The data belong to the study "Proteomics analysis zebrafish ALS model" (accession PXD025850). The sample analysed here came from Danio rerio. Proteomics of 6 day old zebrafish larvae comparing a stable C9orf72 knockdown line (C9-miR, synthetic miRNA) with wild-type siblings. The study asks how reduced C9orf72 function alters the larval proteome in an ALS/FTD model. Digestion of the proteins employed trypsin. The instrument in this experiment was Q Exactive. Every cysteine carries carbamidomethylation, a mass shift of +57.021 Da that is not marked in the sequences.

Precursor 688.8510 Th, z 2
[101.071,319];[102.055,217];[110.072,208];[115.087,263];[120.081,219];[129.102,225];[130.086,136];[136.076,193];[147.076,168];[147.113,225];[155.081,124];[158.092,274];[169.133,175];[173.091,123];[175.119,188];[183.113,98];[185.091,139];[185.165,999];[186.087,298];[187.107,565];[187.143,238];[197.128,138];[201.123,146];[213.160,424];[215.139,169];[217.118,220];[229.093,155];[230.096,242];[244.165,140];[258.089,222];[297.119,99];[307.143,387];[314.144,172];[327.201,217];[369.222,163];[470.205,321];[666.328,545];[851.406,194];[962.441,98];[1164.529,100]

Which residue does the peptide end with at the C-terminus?
K = lysine.

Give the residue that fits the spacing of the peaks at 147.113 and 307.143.
The residue mass of cysteine (C) with carbamidomethylation is 160.031, which matches the gap of 160.030.

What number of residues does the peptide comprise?
12 amino acid residues.

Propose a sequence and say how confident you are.
LVNAQGQPVYCK (very high, 99%)

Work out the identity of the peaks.
101.07 → Q immonium
129.10 → y1-H2O+
130.09 → y1-NH3+
136.08 → Y immonium
147.11 → y1+
158.09 → int(NA-CO)
169.13 → int(PV-CO)
185.17 → a2+
186.09 → int(NA)
197.13 → int(PV)
213.16 → b2+
307.14 → y2+
314.14 → int(NAQ)
327.20 → b3+
470.21 → y3+
666.33 → y5+
851.41 → y7+
962.44 → y8-NH3+

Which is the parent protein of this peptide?
Catalase (cat, Q9PT92), residues 222 to 233.

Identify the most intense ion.
m/z 185.165: a2+, the first 2 residues (LV), charge 1+, minus CO.

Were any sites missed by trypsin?
It has none.

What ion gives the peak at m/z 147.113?
m/z 147.113: y1+, the last residue (K), charge 1+.